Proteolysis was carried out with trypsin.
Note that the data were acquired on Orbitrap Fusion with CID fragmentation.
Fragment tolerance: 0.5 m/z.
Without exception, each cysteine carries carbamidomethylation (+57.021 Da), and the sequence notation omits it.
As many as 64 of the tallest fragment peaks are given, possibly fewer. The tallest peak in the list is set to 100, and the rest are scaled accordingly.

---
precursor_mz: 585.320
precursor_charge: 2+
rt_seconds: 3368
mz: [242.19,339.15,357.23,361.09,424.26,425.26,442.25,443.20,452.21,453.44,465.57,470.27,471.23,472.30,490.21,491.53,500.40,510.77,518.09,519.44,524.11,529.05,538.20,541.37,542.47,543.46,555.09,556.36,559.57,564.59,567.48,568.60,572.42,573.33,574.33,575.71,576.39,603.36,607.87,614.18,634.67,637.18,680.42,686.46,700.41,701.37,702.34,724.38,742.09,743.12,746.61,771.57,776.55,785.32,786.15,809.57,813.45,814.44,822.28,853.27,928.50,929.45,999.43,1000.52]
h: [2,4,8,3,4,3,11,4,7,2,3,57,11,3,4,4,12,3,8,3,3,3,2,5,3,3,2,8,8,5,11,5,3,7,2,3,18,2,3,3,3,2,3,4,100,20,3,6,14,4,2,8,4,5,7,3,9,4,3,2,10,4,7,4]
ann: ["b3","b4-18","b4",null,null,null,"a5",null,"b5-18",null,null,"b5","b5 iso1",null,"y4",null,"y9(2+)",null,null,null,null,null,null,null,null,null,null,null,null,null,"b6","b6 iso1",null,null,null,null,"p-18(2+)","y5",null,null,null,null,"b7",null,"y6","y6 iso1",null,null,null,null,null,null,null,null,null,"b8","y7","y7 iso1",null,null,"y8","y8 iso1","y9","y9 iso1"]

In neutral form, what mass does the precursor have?
With 1.00728 as the proton mass, (m/z − 1.00728) × 2 = 1168.625 Da.

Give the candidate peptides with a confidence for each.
{"GLADLPIEEGR": "high, 99%"}

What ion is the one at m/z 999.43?
m/z 999.43 represents y9, namely the last 9 residues (ADLPIEEGR), charge 1+.

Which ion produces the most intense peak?
Peak m/z 700.41 -> y6: the last 6 residues (PIEEGR), charge 1+.

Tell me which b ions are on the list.
b3, b4, b5, b6, b7 and b8.